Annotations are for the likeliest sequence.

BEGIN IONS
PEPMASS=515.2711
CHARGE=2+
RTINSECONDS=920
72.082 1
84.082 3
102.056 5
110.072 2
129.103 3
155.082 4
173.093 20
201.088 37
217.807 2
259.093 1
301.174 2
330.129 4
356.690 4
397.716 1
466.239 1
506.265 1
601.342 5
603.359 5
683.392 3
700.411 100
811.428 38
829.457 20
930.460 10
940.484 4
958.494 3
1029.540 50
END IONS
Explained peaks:
* 72.08 = imm. V
* 84.08 = imm. K-NH3
* 102.06 = imm. E
* 173.09 = a2+
* 201.09 = b2+
* 259.09 = int(EE)
* 330.13 = b3+
* 506.27 = precursor-H2O++
* 603.36 = y5+
* 683.39 = y6-NH3+
* 700.41 = y6+
* 829.46 = y7+
* 940.48 = y8-H2O+
* 958.49 = y8+
* 1029.54 = precursor+
Matches:
1. AEEPSNKRV, firm
Mods: none
Formula: C42H72N14O16
Explained intensity: 78%
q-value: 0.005
Source protein: Rho guanine nucleotide exchange factor 3 (ARHGEF3, Q9NR81)
Position in protein: 31-39
Order not fixed by the main ion series: S5-V9

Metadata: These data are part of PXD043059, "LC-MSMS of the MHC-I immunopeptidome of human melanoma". Species sampled: Homo sapiens. Experimental condition: extract: MHC class I immunoprecipitated peptides. Digestion enzyme: none used. Spectra were acquired on orbitrap.